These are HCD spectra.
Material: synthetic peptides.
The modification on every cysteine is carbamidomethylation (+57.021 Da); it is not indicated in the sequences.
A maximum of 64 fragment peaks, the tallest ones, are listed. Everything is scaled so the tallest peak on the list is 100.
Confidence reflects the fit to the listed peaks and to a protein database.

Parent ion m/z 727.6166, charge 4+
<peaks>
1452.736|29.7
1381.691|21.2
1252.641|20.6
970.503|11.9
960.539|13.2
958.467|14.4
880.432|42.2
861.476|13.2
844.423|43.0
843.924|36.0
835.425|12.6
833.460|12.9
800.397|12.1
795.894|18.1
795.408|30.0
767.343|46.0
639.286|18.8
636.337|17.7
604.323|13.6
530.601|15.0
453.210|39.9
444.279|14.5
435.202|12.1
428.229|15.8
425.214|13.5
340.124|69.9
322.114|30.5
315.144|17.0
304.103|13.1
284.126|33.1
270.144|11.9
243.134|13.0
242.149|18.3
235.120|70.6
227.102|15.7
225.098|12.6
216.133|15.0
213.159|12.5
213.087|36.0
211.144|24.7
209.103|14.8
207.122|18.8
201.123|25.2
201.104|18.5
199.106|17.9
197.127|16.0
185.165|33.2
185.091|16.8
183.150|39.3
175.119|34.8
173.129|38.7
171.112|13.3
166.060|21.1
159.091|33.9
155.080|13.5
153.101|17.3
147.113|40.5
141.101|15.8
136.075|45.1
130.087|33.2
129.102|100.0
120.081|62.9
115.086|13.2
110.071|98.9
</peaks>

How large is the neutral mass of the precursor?
2906.437 Da; that is (m/z − 1.00728) times 4.

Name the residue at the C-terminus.
Lysine, written K.

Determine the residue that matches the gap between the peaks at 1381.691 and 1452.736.
Peak-to-peak difference 71.045; matches alanine (A), residue mass 71.037.

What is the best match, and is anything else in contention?
DSHLWQLLPMPHAEYEVTRPTATSK
Match confidence: almost certain, 99%

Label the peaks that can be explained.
{"immonium H": 110.071, "y1-H2O+": 129.102, "y1-NH3+": 130.087, "immonium Y": 136.075, "y1+": 147.113, "immonium W": 159.091, "internal-PT-CO": 171.112, "internal-VT-CO": 173.129, "internal-LP-CO": 183.150, "internal-PT": 199.106, "internal-VT": 201.123, "internal-PH-CO": 207.122, "internal-HA": 209.103, "internal-LP": 211.144, "y2-H2O+": 216.133, "internal-SH": 225.098, "internal-PH": 235.120, "internal-QL": 242.149, "internal-PTA": 270.144, "internal-WQ": 315.144, "b3-H2O+": 322.114, "b3+": 340.124, "a4+": 425.214, "internal-LWQ": 428.229, "b4-H2O+": 435.202, "b4+": 453.210, "y14+++": 530.601, "y6+": 604.323, "b5+": 639.286, "b6+": 767.343, "y14++": 795.408, "y15-NH3++": 835.425, "y15++": 843.924, "y15++ isotope": 844.423, "y8+": 861.476, "b7+": 880.432, "y9+": 960.539, "y11+": 1252.641, "y12+": 1381.691, "y13+": 1452.736}

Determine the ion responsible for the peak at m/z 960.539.
What appears at m/z 960.539 is y9+, namely the last 9 residues (VTRPTATSK), charge 1+.

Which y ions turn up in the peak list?
y1, y6, y8, y9, y11, y12, y13, y14 and y15.

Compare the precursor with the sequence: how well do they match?
The error is -0.4 ppm, given a calculated m/z of 727.6169.

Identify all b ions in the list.
b3, b4, b5, b6 and b7.